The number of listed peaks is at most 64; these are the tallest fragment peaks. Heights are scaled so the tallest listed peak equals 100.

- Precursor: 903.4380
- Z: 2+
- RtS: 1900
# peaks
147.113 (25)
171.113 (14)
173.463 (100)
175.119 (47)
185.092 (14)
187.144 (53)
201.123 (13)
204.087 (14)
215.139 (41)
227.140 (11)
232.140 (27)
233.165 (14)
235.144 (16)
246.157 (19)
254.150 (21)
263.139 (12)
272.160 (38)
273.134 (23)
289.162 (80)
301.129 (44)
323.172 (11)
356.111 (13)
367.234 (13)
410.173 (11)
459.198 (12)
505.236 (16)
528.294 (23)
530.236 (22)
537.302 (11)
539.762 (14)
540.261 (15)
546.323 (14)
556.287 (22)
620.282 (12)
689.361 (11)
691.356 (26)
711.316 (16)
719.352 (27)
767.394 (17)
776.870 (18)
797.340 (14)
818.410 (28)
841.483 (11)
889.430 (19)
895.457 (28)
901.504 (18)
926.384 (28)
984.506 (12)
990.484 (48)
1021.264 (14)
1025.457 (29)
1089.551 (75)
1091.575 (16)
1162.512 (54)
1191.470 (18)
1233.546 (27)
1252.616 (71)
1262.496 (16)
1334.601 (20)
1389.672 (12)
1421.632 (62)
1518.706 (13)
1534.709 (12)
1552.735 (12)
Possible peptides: {"GITISTAHVEYETDNR": "high, 99%"}
Mods: none
Elemental formula: C76H120N22O29
Monoisotopic mass: 1804.8592 Da
Matched intensity: 31%
Bond coverage: 12 of 15
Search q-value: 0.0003
Order not shown by the fragments: G1-I2, Y11-E12, T13-D14
Peaks accounted for: {"y2": 289.162, "y12": 1421.632, "y9": 1162.512, "y1": 175.119, "b3": 272.160, "y8": 1025.457, "y7": 926.384, "y10": 1233.546, "b3-H2O": 254.150, "y11": 1334.601, "y12 2+": 711.316, "y4": 505.236, "y6": 797.340, "b2": 171.113, "b4-H2O": 367.234, "y13": 1534.709}

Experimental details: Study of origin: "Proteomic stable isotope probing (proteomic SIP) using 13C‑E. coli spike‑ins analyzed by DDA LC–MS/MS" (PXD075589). Recorded for this sample: organism: mouse gut microbiome with Escherichia coli spike-in; material: feces peptides spiked with E. coli peptides; treatment: 13C-labeled E. coli peptide spike-in; dose: 2 atom% 13C. The sample was digested using trypsin. Instrument: Orbitrap Fusion (fragmentation by HCD).